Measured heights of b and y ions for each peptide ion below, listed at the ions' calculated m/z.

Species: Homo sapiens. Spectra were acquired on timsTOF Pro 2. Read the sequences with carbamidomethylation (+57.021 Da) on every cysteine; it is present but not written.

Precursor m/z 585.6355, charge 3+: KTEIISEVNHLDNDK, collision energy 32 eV
230.150 35 b2
262.140 32 y2
376.183 37 y3
428.201 47 y7(2+)
472.277 32 b4
477.736 49 y8(2+)
491.210 26 y4
585.361 21 b5
585.773 9 y10(2+)
604.294 28 y5
642.315 36 y11(2+)
672.393 38 b6
690.362 34 b12(2+)
698.857 28 y12(2+)
741.353 25 y6
763.378 36 y13(2+)
801.435 29 b7
804.897 100 b14(2+)
813.902 39 y14(2+)
855.396 18 y7
900.504 32 b8
954.464 38 y8
1014.547 31 b9
1083.506 11 y9
1170.539 17 y10
1283.623 18 y11

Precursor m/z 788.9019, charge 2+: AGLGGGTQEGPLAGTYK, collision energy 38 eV
299.171 100 b4
468.245 81 y4
514.262 74 b7
539.282 100 y5
642.321 62 b8
749.419 61 y7
771.363 27 b9
806.441 99 y8
828.385 47 b10
935.483 56 y9
1063.542 72 y10
1164.589 37 y11
1335.654 65 y14

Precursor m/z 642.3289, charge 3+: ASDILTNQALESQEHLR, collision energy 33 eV
387.187 84 b4
506.265 63 y8(2+)
554.305 100 y4
682.363 34 y5
713.358 64 y12(2+)
769.395 32 y6
769.900 60 y13(2+)
875.934 4 b16(2+)
898.438 49 y7

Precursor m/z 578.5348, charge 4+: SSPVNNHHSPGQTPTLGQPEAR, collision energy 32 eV
246.156 40 y2
371.193 52 b4
375.199 23 y3
472.251 100 y4
485.235 38 b5
557.755 35 b11(2+)
599.315 22 y11(2+)
600.310 28 y5
621.784 40 b12(2+)
657.331 61 y6
672.308 34 b13(2+)
720.834 46 b14(2+)
736.337 22 b7
770.416 31 y7
771.358 15 b15(2+)
871.463 17 y8
960.428 15 b9
968.516 24 y9
1020.504 27 y19(2+)
1343.609 39 b13